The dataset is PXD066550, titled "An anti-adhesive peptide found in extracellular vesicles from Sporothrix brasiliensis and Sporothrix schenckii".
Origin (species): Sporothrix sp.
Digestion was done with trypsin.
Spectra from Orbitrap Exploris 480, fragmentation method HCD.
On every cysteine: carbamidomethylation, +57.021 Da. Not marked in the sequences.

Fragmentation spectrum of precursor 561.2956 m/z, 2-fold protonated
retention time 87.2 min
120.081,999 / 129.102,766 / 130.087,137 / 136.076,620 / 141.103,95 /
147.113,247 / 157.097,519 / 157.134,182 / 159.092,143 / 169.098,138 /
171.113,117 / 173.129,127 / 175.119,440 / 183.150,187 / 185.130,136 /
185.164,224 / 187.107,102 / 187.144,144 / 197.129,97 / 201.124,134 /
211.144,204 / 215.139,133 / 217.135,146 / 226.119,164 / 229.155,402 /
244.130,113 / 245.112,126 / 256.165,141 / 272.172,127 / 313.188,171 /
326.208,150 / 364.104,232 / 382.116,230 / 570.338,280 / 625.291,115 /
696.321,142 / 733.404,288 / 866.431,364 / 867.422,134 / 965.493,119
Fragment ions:
a1 129.10
y1-NH3 130.09
imm. Y 136.08
y1 147.11
b1 157.10
b2 256.17
b3 313.19
y5 625.29
y6 696.32
y8 866.43
y9 965.49
Likeliest peptide: [Carbamyl]-LVGLAEGYEK
Estimated confidence: fairly confident
Calculated mass: 1120.5764 Da | Observed mass: 1120.577 Da | Residues whose order the peaks leave open: E6-E9